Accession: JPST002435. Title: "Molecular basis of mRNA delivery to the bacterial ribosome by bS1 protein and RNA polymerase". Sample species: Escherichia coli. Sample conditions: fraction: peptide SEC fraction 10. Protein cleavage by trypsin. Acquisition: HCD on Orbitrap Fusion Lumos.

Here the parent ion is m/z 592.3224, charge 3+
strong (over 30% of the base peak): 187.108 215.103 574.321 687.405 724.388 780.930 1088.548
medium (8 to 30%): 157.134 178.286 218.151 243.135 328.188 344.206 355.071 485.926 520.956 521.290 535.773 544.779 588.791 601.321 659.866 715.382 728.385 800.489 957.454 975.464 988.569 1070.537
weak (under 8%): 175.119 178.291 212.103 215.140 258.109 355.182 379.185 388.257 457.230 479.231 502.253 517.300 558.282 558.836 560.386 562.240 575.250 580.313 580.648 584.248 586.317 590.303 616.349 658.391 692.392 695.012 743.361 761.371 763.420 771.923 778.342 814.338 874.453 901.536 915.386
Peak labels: a2 = 187.11, b2 = 215.10, int. TL = 215.14, y2 = 218.15, int. IE = 243.14, int. GEA = 258.11, b3 = 328.19, y7^2+ = 344.21, y4 = 388.26, b4 = 457.23, b9-18^2+ = 479.23, y5 = 517.30, y15^3+ = 520.96, y15^3+ M+1 = 521.29, b10-18^2+ = 535.77, b10^2+ = 544.78, y11^2+ = 558.84, y6 = 574.32, precursor-18^3+ = 586.32, b11^2+ = 601.32, y12^2+ = 616.35, y13^2+ = 659.87, y7 = 687.41, y14-18^2+ = 715.38, y14^2+ = 724.39, y15-18^2+ = 771.92, y15^2+ = 780.93, y8 = 800.49, y9 = 901.54, b9-18 = 957.45, b9 = 975.46, y10 = 988.57, b10-18 = 1070.54, b10 = 1088.55
ID: DVIESDKSTLLGEAVAK
Confidence: 99%
Theoretical neutral mass: 1773.9360 Da
Precursor mass error: +5.3 ppm
Cleavages seen: 13 of 16
Taxon: Escherichia coli
Residues whose order the peaks leave open: D1-V2, A14-V15, A16-K17